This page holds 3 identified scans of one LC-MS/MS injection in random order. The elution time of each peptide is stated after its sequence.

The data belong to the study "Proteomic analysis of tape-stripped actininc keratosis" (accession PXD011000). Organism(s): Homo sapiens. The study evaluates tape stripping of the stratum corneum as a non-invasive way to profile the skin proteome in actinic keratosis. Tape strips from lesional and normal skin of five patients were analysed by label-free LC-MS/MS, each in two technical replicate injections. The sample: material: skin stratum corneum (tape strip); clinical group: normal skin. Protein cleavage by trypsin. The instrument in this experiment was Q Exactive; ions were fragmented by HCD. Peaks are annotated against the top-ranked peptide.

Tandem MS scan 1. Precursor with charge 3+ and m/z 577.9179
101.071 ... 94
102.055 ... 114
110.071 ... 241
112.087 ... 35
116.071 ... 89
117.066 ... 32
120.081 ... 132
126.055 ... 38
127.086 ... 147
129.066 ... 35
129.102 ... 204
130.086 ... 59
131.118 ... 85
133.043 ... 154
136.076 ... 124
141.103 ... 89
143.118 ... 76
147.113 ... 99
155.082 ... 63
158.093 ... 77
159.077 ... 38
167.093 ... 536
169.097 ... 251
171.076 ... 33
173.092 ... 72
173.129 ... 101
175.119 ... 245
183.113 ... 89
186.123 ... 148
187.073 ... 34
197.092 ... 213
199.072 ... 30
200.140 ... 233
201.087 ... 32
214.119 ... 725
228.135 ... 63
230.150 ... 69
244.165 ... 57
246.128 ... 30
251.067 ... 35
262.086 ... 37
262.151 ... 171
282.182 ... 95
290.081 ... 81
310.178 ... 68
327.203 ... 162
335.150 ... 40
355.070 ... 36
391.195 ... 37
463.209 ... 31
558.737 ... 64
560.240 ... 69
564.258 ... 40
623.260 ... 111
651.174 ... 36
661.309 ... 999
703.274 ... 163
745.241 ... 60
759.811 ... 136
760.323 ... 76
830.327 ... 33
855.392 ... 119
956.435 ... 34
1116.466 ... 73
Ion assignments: imm(Q) at 101.071; imm(E) at 102.055; imm(H) at 110.071; imm(R-17) at 112.087; imm(C(cam)) at 133.043; y1-17 at 158.093; y1 at 175.119; a2 at 186.123; b2-17 at 197.092; internal NL-28 at 200.140; b2 at 214.119; internal NL at 228.135; internal C[Carbamidomethyl]T at 262.086; internal C[Carbamidomethyl]E at 290.081; b3-17 at 310.178; b3 at 327.203; y2 at 335.150; y3 at 463.209; y8^2 at 558.737; y4 at 564.258; y9^2 at 623.260; y5 at 661.309; y10^2 at 703.274; y11^2 at 759.811; y6 at 855.392; y7 at 956.435; y8 at 1116.466
Shortlist:
1. VNLC[Carbamidomethyl]EC[Carbamidomethyl]TH[Carbamidomethyl]PTQC[Carbamidomethyl]R [90%]
RT: 53.4 min

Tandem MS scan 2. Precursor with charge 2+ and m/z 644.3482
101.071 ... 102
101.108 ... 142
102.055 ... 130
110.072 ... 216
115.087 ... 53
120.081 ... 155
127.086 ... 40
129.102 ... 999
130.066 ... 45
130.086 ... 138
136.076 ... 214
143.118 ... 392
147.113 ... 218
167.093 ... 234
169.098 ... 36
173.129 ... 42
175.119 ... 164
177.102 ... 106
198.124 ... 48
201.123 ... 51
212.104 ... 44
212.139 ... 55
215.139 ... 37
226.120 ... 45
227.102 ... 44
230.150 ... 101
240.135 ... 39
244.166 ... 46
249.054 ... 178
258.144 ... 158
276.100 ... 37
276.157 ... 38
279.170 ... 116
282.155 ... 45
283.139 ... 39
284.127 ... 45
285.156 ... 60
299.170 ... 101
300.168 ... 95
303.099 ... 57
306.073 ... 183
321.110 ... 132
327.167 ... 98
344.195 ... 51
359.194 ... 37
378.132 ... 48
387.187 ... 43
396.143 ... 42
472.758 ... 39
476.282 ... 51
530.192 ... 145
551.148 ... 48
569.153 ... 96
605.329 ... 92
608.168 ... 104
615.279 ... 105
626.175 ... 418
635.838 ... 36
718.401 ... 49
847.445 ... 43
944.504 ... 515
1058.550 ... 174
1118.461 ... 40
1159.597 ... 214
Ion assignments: a1 at 101.108; imm(E) at 102.055; y1 at 175.119; b2-18 at 212.139; b2 at 230.150; b3-17 at 327.167; b3 at 344.195; y8^2 at 472.758; y4 at 476.282; y5 at 605.329; p-17^2 at 635.838; y6 at 718.401; y7 at 847.445; y8 at 944.504; y9 at 1058.550; y10 at 1159.597
Shortlist:
1. KTNPEIQ[Deamidated]STLR [99%]
RT: 59.1 min

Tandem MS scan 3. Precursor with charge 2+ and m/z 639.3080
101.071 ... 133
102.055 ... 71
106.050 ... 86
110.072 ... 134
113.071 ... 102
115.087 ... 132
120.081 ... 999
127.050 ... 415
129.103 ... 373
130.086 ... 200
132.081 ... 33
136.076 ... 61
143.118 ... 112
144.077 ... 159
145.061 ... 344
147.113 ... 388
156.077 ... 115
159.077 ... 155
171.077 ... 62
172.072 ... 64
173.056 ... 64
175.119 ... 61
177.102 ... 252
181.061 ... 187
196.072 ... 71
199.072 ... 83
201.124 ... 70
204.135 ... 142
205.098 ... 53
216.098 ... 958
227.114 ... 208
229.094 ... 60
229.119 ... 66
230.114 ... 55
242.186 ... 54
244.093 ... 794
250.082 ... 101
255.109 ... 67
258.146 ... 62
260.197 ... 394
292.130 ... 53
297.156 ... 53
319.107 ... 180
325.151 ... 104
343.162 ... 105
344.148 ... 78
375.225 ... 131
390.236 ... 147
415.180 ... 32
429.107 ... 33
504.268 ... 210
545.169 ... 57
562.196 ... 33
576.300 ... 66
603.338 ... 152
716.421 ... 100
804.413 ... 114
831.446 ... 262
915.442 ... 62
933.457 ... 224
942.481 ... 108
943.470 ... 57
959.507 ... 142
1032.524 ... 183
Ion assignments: imm(Q) at 101.071; imm(E) at 102.055; y1-18 at 129.103; y1-17 at 130.086; a1 at 144.077; y1 at 147.113; b1 at 172.072; y2-18 at 242.186; b2-64 at 255.109; y2 at 260.197; b2 at 319.107; internal VED at 344.148; y3 at 375.225; y4 at 504.268; b4-17 at 545.169; b4 at 562.196; y5 at 603.338; y6 at 716.421; y7 at 831.446; y8-17 at 942.481; y8 at 959.507
Shortlist:
1. [Carbamidomethyl]-NM[Oxidation]QDLVEDLK [90%]
RT: 84.8 min